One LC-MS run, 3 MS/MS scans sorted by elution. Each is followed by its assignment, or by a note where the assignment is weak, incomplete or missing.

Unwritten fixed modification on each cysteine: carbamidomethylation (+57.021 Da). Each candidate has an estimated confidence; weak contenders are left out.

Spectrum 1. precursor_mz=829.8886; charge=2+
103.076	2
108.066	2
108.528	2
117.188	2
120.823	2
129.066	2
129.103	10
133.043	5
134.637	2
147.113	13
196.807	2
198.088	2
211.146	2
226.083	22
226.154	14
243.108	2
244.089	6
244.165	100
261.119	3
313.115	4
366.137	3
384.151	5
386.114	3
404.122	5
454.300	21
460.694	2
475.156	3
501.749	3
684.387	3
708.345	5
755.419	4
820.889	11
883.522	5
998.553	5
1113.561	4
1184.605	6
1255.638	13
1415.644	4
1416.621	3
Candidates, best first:
1) (ac)-NSCAADDKATEPLPK (confidence 90%)
PTMs: acetylation on the N-terminus | From protein: Glycine amidinotransferase, mitochondrial (GATM, P50440) | Location: 48-62
Fragment annotation:
129.07 → a1
129.10 → y1-H2O
133.04 → imm. C(cam)
147.11 → y1
226.08 → b2-H2O
226.15 → y2-H2O
244.09 → b2
244.17 → y2
386.11 → b3-H2O
404.12 → b3
454.30 → y4
475.16 → b4
684.39 → y6
708.35 → y13 2+
755.42 → y7
820.89 → p-H2O 2+
883.52 → y8
998.55 → y9
1113.56 → y10
1184.61 → y11
1255.64 → y12

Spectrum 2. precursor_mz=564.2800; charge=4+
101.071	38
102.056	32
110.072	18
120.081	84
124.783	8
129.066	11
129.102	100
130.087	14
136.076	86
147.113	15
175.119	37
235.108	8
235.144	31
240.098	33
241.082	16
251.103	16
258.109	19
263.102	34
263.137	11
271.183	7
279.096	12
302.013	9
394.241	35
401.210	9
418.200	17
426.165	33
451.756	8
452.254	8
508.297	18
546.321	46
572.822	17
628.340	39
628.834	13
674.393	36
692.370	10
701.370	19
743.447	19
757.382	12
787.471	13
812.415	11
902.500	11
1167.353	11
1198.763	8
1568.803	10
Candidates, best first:
1) FDYVAQQEQELDIKKNER picked at isotope +1 (confidence 40%)
2) FDYVAQQ(deam)EQELDIKKNER (confidence 30%)
3) FDYVAQ(deam)QEQELDIKKNER (confidence 30%)
A deamidated peptide is hard to tell from a heavier isotope of the unmodified one.
From protein: SH2/SH3 adapter protein NCK1 (NCK1, P16333) | Location: 11-28
Fragment annotation for the leading candidate:
101.07 → imm. Q
102.06 → imm. E
120.08 → imm. F
136.08 → imm. Y
175.12 → y1
235.11 → a2
235.14 → internal YV-CO
240.10 → internal QE-H2O
251.10 → internal DY-CO
258.11 → internal QE
263.10 → b2
263.14 → internal YV
279.10 → internal DY
394.24 → y6 2+
418.20 → y3
426.17 → b3
451.76 → y7 2+
452.25 → y7 2+ isotope
508.30 → y8 2+
572.82 → y9 2+
628.34 → y10-NH3 2+
674.39 → y5
692.37 → y11-H2O 2+
701.37 → y11 2+
787.47 → y6
902.50 → y7

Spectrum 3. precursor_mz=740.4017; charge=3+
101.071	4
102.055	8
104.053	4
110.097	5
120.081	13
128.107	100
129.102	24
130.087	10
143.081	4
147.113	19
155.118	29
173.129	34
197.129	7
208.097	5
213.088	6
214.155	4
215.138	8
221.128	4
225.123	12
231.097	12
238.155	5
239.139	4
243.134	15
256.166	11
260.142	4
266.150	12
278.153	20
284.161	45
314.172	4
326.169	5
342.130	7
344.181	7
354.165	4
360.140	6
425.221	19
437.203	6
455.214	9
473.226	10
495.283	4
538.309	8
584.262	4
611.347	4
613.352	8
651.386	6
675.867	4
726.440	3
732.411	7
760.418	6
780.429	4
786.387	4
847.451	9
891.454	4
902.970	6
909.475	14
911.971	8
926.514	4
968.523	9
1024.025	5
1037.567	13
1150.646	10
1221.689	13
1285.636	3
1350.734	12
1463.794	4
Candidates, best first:
1) (ac)-LQLETEIEALKEELLFMK (confidence 80%)
Fragment annotation:
101.07 → imm. Q
102.06 → imm. E
104.05 → imm. M
120.08 → imm. F
128.11 → a1
129.10 → y1-H2O
130.09 → y1-NH3
147.11 → y1
213.09 → internal ET-H2O
215.14 → internal LE-CO
225.12 → internal LE-H2O
231.10 → internal ET
243.13 → internal LE
256.17 → a2
260.14 → y2-H2O
266.15 → b2-H2O
278.15 → y2
284.16 → b2
314.17 → internal IEA
326.17 → internal LET-H2O
342.13 → internal ETE-H2O
344.18 → internal LET
360.14 → internal ETE
425.22 → y3
473.23 → internal LETE
538.31 → y4
611.35 → y10 2+
651.39 → y5
675.87 → y11 2+
732.41 → y12 2+
780.43 → y6
847.45 → y14 2+
891.45 → y7-H2O
902.97 → y15-H2O 2+
909.48 → y7
911.97 → y15 2+
968.52 → y16 2+
1024.03 → y17-NH3 2+
1037.57 → y8
1150.65 → y9
1221.69 → y10
1350.73 → y11

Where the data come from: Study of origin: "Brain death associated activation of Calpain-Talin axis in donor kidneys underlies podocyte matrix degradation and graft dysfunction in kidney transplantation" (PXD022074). organism=Homo sapiens. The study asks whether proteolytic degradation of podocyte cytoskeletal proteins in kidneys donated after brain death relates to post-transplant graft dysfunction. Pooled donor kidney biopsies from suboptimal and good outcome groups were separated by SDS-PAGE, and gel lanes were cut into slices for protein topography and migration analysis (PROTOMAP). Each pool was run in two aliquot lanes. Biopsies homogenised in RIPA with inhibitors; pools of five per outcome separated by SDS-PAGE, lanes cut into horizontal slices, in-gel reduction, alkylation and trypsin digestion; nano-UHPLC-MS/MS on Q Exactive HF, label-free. Sample conditions: run type: fraction series; material: kidney cortex biopsy, pooled; fraction: gel slice 14. Cleavage enzyme: trypsin. The instrument used was Q Exactive HF.